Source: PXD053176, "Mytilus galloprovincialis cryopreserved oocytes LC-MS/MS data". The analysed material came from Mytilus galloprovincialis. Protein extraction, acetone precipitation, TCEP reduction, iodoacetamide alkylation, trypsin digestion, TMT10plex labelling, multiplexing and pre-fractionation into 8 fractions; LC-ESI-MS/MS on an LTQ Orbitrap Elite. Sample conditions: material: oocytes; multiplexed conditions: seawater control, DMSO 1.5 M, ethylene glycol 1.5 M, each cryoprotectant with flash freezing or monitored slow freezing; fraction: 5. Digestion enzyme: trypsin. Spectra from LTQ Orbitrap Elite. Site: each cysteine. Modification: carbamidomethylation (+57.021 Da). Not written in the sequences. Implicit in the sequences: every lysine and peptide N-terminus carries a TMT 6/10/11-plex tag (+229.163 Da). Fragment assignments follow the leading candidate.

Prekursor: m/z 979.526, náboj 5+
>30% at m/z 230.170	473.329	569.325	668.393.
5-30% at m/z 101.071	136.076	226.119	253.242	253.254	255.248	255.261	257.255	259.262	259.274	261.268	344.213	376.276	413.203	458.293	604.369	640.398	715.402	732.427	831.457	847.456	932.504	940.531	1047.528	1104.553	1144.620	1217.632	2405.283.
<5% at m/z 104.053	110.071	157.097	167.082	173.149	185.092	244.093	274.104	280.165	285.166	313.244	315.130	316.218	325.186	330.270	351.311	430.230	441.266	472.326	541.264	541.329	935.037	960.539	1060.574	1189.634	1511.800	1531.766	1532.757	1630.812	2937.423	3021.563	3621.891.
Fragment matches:
y1 +K	376.28
y2 +P	473.33
y3 +M	604.37
y4 +Q	732.43
y5 +D	847.46
y6 +L	960.54
y8 +PS	1144.62
b1 +N	344.21
b2 +P	441.27
b3 +Q	569.33
b4 +V	668.39
b5 +Y	831.46
b6 +T	932.50
b7 +N(deam)	1047.53
b8 +G	1104.55
b9 +L	1217.63
b12 +QAD	1531.77
b22+++	1060.57
b26	3621.89
y4-NH3	715.40
a1	316.22
a3	541.33
a4	640.40
a9	1189.63
internal PS-CO	157.10
internal PS-H2O	167.08
internal PS	185.09
internal PQ	226.12
internal DQ	244.09
internal TN(deam)G	274.10
internal QAD	315.13
internal PQV	325.19
internal PSLD	413.20
internal PSLDQ	541.26
internal PDQLEK	940.53
immonium Q	101.07
immonium M	104.05
immonium H	110.07
immonium Y	136.08
cleaved tag	230.17
b12 isotope	1532.76
Peptide: NPQVYTN(deam)GLQADVHDKPDQLEKPLTMQPSLDQMPK (99%)
PTMs: deamidation on N7 | Share of listed intensity explained: 71% | Backbone bonds with an ion: 19 of 34 | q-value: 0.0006 | Protein match: Vitellogenin (MGAL_10B083961, A0A8B6F3S5) | Taxon: Mytilus galloprovincialis | Stretches of unproven order: Q10-D12, V13-K22, P23-M26, P28-S29